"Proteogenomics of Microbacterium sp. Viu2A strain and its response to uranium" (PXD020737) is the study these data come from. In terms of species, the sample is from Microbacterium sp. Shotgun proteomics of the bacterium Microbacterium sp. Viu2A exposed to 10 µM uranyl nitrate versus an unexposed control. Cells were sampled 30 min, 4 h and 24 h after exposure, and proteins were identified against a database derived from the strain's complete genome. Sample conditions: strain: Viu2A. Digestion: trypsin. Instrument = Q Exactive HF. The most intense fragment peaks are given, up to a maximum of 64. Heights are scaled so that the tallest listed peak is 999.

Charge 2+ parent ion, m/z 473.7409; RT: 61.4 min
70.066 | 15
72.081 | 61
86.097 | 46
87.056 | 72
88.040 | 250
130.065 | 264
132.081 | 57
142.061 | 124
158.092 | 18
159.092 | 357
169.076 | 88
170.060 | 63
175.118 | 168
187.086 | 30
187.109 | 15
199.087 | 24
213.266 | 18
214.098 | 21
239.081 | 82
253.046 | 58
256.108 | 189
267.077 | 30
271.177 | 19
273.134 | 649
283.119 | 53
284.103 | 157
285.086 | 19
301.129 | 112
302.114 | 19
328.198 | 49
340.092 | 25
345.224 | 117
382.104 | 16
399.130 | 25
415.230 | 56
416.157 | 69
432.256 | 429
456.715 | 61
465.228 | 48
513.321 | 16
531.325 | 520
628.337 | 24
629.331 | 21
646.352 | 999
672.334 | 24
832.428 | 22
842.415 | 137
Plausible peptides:
#1 NWDVSGLR 99%
Chemical formula: C41H63N13O13
Precursor error: +0.4 ppm
Share of listed intensity explained: 76%
Bond coverage: 6 of 7
Identified fragments: y1 = 175.118; y3 = 345.224; y4 = 432.256; y5 = 531.325; y6 = 646.352; y7 = 832.428; b2 = 301.129; b3 = 416.157; y1-NH3 = 158.092; y2-NH3 = 271.177; y3-NH3 = 328.198; y4-NH3 = 415.230; y6-H2O = 628.337; y6-NH3 = 629.331; b2-H2O = 283.119; b2-NH3 = 284.103; b3-NH3 = 399.130; a1 = 87.056; a2 = 273.134; precursor-NH3(2+) = 465.228; int VS = 187.109; int WD = 302.114; imm. V = 72.081; imm. L/I = 86.097; imm. D = 88.040; imm. W = 159.092